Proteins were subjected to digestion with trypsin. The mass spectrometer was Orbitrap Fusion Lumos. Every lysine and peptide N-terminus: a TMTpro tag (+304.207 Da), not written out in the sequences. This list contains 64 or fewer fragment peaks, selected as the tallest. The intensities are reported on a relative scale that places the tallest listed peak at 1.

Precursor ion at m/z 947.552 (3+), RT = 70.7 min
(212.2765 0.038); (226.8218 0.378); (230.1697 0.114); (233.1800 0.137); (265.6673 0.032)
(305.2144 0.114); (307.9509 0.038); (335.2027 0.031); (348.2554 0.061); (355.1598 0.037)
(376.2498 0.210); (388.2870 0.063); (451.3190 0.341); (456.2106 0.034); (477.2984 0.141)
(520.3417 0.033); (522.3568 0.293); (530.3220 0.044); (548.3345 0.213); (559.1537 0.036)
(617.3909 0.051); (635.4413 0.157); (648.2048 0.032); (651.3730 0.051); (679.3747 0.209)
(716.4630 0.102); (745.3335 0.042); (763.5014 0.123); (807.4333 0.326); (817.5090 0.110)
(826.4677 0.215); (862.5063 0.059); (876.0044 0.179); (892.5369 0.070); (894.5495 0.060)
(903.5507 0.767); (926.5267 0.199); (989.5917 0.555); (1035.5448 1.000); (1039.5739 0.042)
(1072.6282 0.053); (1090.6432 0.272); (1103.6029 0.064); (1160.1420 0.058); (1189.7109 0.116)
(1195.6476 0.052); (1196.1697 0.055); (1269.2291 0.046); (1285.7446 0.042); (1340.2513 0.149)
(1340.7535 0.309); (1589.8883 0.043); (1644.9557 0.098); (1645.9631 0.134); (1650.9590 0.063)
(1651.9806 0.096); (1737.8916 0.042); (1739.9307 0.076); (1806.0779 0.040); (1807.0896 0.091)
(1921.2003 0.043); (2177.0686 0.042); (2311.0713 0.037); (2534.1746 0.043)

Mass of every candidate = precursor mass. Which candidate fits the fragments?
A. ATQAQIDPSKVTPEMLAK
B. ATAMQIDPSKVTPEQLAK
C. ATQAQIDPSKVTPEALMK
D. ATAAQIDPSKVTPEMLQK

Choice B (ATAMQIDPSKVTPEQLAK). How many b and y ions match? 8 for A, 21 for B, 4 for C and 5 for D.

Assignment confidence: 99%
Peak identities:
- y1, 451.32
- y2, 522.36
- y3, 635.44
- y4, 763.50
- y5, 892.54
- y6, 989.59
- y7, 1090.64
- y8, 1189.71
- y11^2, 903.55
- b1, 376.25
- b2, 477.30
- b3, 548.33
- b4, 679.37
- b5, 807.43
- b7, 1035.54
- b10^2, 826.47
- b11^2, 876.00
- b12^2, 926.53
- b14^2, 1039.57
- b15^2, 1103.60
- b16^2, 1160.14
- y7-H2O, 1072.63
- y11-H2O^2, 894.55
- b3-H2O, 530.32
- a1, 348.26
- a3, 520.34
- int PEQ, 355.16
- int TPEQ, 456.21
- int PSK, 617.39
- int PSKV, 716.46
- int PSKVT, 817.51
- cleaved tag, 305.21